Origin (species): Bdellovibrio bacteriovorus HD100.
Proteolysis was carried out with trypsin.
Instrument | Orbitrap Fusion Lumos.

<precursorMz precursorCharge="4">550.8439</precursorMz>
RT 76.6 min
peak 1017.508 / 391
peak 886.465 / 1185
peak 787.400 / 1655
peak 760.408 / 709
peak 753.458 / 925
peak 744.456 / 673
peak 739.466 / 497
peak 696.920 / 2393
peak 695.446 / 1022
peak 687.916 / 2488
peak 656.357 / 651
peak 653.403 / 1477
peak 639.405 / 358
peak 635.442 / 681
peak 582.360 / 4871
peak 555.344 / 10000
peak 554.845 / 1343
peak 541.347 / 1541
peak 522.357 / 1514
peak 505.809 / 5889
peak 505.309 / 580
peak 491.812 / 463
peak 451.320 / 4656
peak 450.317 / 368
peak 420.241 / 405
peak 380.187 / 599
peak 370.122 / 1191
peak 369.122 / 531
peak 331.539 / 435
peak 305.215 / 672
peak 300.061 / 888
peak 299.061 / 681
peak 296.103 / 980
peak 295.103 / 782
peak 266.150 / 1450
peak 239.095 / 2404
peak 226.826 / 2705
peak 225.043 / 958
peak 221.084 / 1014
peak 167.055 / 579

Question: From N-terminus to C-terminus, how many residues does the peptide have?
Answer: Residue count: 12.

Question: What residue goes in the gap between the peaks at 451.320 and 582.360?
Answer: The distance between the peaks is 131.040, which fits the residue mass of methionine (M), 131.040.

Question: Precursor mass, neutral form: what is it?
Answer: 2199.346 Da [(m/z − 1.00728) × 4].

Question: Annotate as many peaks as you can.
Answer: 451.320 y1; 582.360 y2; 695.446 y3; 420.241 b1; 505.809 b4++; 555.344 b5++; 653.403 b7++; 696.920 b8++; 753.458 b9++; 687.916 b8-H2O++; 744.456 b9-H2O++; 305.215 whole tag

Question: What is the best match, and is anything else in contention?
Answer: {"[+304.2071]-DGTK[+304.2071]VPVSLIMK[+304.2071]": "firm"}
Likely co-fragmented peptide: [+304.2071]-SYTMVMLAK[+304.2071] [z=3] - 522.357 y2; 635.442 y3; 656.357 b3; 787.400 b4; 886.465 b5; 1017.508 b6